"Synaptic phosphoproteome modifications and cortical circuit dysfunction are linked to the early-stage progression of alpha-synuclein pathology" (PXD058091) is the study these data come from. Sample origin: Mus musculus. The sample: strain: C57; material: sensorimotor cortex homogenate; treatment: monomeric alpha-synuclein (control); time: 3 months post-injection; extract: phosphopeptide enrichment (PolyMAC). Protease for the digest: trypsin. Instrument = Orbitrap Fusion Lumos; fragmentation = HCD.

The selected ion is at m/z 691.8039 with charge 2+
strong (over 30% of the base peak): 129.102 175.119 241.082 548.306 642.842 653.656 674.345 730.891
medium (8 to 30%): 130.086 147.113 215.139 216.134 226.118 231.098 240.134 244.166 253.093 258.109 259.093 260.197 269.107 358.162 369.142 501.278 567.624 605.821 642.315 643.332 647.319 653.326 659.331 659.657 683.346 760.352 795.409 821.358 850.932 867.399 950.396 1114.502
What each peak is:
y1: 147.113
y2: 244.166
y10: 1114.502
b2: 269.107
y1-18: 129.102
y1-17: 130.086
Best candidate: MHDSHLSSDEPK (probable)
Molecular formula: C56H87N17O22S
Calculated monoisotopic mass: 1381.5932 Da
Error: +0.0 ppm
Share of listed intensity explained: 23%
Cleavages seen: 3 of 11
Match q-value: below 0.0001
Source protein: Excitatory amino acid transporter 2 (Slc1a2, P43006)
Protein positions: 18-29
Taxon: Mus musculus
Precursor neutral mass: 1381.593 Da
Residues whose order the peaks leave open: M1-H2, D3-E10